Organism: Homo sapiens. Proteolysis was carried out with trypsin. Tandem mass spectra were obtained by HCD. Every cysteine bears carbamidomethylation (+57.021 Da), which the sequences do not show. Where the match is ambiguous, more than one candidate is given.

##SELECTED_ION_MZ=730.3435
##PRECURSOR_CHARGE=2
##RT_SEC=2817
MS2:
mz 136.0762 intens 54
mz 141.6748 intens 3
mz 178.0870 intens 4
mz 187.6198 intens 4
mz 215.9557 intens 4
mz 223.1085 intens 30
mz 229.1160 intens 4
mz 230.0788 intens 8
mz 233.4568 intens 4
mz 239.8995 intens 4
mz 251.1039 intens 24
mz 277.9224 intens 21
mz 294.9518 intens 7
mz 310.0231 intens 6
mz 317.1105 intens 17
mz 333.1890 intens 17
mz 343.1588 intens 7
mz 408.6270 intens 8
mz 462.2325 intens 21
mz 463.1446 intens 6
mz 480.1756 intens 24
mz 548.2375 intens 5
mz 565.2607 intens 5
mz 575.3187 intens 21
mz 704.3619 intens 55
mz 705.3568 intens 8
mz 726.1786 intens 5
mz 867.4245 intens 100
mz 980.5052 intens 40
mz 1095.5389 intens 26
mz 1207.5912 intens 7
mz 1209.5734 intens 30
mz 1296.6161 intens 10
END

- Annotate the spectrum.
  y3 333.1890 | y4 462.2325 | y5 575.3187 | y6 704.3619 | y7 867.4245 | y8 980.5052 | y9 1095.5389 | y10 1209.5734 | y11 1296.6161 | b2 251.1039 | b4 480.1756 | b4-NH3 463.1446 | a2 223.1085 | internal ND 230.0788 | internal SND 317.1105 | Y immonium 136.0762

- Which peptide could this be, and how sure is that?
  YSNDLYELQ[Deamidated]ASR
ID confidence: very strong, 99%

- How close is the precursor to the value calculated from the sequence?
  Calculated m/z: 730.3386; error: +6.7 ppm.

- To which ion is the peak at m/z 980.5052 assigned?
  m/z 980.5052 is identified as y8, representing the last 8 residues (LYELQASR), charge 1+.